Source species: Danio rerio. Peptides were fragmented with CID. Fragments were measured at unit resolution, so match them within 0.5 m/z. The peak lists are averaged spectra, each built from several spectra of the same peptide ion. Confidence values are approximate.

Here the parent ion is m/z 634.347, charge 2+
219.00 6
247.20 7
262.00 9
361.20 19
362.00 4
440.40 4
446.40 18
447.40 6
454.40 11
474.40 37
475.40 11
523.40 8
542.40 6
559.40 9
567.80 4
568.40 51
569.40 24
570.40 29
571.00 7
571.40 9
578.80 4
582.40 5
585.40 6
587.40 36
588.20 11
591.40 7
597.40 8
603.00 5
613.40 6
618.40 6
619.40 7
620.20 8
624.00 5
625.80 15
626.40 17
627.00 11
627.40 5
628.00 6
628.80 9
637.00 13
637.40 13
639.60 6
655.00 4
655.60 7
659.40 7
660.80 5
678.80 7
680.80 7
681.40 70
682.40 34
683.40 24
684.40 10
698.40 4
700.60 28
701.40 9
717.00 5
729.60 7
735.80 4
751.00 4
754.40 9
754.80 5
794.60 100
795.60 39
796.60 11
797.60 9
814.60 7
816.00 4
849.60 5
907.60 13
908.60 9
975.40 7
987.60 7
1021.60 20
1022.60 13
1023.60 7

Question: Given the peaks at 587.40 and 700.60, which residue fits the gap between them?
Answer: The residue matching the gap of 113.20 is leucine or isoleucine (L/I), residue mass 113.08.

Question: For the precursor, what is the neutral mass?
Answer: Computed: 1266.679 Da. Method: (m/z − 1.00728) × 2.

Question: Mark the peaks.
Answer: 454.40 (y_3), 568.40 (y_4), 681.40 (y_5), 794.60 (y_6), 907.60 (y_7), 1021.60 (y_8), 247.20 (b_2), 361.20 (b_3), 474.40 (b_4), 587.40 (b_5), 700.60 (b_6), 814.60 (b_7), 570.40 (b_5-NH3), 446.40 (a_4), 475.40 (b_4 iso1), 682.40 (y_5 iso1), 701.40 (b_6 iso1), 795.60 (y_6 iso1), 908.60 (y_7 iso1), 1022.60 (y_8 iso1)

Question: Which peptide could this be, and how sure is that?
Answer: VFNIIINC[Carbamidomethyl]FK
Estimated probability: 0.99